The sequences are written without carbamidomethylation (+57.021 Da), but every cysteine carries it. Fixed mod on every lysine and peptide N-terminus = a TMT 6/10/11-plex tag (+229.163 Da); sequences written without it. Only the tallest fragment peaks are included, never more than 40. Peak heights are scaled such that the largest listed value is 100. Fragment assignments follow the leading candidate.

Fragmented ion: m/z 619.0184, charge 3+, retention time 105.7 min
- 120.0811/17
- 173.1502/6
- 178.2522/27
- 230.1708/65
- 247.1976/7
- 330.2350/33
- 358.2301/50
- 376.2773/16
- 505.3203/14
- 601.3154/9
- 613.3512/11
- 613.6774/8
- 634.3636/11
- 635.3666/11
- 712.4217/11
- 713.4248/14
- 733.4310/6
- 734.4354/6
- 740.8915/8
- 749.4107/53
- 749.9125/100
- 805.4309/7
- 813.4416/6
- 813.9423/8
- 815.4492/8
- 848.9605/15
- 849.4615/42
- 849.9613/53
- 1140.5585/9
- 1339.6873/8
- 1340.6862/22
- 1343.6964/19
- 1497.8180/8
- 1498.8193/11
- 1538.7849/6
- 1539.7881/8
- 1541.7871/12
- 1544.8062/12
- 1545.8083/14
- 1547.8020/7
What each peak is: -
ID: unidentified
Observed mass: 1854.033 Da

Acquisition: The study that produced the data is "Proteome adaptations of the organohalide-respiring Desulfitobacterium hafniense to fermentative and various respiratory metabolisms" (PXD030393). Sample origin: Desulfitobacterium hafniense DCB-2. Sample details: strain: DCB-2; material: cells; extract: OFF-Gel peptide fraction; fraction: 03. Protein digestion was performed with trypsin. Note that the data were acquired on Orbitrap Fusion Lumos with HCD fragmentation.